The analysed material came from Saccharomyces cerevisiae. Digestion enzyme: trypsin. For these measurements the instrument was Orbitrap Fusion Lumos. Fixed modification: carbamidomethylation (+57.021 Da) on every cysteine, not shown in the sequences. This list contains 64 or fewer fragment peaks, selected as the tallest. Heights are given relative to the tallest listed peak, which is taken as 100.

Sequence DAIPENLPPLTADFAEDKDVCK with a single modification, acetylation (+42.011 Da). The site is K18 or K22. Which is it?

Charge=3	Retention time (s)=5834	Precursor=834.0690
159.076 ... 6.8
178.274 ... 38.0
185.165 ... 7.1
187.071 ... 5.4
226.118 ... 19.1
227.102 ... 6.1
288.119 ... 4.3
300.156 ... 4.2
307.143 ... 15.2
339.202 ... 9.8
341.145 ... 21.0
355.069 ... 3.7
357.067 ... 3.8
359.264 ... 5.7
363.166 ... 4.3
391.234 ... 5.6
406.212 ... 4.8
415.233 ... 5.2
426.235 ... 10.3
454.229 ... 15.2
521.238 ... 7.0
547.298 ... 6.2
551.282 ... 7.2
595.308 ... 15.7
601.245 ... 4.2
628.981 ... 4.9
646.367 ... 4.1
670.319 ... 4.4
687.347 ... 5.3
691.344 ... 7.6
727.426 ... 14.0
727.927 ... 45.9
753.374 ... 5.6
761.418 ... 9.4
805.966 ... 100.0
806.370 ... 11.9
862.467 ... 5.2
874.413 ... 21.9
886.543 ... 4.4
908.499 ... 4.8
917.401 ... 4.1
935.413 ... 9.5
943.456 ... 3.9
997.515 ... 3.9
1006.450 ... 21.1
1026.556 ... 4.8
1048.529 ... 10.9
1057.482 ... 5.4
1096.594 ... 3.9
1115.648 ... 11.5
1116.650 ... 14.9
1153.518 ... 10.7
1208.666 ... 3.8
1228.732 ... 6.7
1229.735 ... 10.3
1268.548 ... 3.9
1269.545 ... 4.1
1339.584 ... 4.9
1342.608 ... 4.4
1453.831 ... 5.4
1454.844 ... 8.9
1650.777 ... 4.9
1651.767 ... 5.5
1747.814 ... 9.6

The site is K18: DAIPENLPPLTADFAEDK[+42.0106]DVCK. Localization to K18 is in line with y2 at 307.143, y3 at 406.212 and y4 at 521.238; localization to K22 is not.

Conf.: 90%
Peak annotations: 874.413 [y15++], 1006.450 [y8], 341.145 [PEN internal], 595.308 [PPLTAD internal], 454.229 [IPEN internal], 307.143 [y2], 806.370 [y6], 1153.518 [y9], 1747.814 [y15], 935.413 [y7], 691.344 [y5], 551.282 [PENLP internal], 521.238 [y4], 159.076 [a2], 753.374 [b7], 1651.767 [y14 M+1], 187.071 [b2], 1339.584 [y11], 1650.777 [y14], 406.212 [y3], 288.119 [TAD internal], 300.156 [b3], 917.401 [y7-H2O], 1269.545 [y10 M+1], 1268.548 [y10]